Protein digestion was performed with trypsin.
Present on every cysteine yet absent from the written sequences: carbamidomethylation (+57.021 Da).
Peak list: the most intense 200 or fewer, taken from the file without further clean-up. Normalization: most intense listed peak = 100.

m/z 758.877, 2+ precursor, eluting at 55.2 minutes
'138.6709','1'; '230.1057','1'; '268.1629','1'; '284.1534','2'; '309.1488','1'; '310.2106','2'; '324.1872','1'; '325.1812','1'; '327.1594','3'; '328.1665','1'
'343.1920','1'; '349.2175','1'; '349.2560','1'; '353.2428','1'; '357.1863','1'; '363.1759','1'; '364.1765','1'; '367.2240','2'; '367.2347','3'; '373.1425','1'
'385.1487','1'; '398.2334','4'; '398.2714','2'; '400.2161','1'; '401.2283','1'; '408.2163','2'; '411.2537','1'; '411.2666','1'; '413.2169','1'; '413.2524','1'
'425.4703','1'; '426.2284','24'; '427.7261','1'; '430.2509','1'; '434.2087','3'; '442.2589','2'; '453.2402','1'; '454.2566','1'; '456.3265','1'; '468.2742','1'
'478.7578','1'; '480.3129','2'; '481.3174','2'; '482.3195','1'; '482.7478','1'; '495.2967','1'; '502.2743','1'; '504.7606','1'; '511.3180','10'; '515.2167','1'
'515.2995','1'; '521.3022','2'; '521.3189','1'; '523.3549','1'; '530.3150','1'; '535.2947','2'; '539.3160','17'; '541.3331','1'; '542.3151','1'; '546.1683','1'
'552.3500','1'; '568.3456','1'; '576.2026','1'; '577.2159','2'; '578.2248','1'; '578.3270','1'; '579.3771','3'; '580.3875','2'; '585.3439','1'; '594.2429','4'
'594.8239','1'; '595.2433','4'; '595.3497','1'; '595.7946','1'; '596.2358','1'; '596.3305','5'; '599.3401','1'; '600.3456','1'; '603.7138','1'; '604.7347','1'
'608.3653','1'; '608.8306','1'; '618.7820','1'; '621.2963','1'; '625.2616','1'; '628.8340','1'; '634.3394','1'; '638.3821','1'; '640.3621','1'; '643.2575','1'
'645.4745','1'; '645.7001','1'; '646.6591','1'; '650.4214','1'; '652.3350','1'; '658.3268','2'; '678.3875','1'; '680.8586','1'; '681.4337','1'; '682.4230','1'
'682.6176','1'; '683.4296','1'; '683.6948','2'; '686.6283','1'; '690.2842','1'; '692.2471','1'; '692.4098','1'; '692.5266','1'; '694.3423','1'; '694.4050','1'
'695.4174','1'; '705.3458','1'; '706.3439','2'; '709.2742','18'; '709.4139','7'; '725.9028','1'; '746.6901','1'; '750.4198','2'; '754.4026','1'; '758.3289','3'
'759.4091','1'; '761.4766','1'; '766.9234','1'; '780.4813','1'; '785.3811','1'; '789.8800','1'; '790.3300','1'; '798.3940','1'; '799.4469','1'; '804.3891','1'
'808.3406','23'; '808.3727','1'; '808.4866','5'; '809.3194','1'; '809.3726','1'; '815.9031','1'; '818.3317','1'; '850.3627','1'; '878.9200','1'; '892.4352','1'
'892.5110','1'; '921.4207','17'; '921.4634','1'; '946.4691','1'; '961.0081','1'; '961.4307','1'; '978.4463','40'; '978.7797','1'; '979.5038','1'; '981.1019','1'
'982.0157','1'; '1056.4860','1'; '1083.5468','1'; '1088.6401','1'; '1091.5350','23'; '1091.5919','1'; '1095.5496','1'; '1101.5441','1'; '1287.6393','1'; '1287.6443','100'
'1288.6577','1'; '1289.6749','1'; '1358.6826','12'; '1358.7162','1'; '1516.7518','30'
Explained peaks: 268.1629 internal-APV, 309.1488 b4-H2O, 310.2106 internal-PVI, 327.1594 b4, 363.1759 y3, 398.2334 a5, 408.2163 b5-H2O, 426.2284 b5, 434.2087 y4, 480.3129 internal-PVIGL, 511.3180 a6, 521.3022 b6-H2O, 539.3160 b6, 577.2159 y5-NH3, 578.3270 b7-H2O, 594.2429 y5, 595.7946 y11++, 596.3305 b7, 692.2471 y6-NH3, 709.2742 y6, 709.4139 b8, 790.3300 y7-H2O, 808.3406 y7, 808.4866 b9, 921.4207 y8, 961.4307 y9-NH3, 978.4463 y9, 1083.5468 b11, 1091.5350 y10, 1287.6443 y12, 1288.6577 y12 13C, 1358.6826 y13, 1516.7518 parent
Best hit: TGAPVIGLVDCAGMR, probability 0.99
Bonds covered: 11 of 14 | Observed mass: 1515.739 Da | Residues whose order the peaks leave open: T1-G2, G13-R15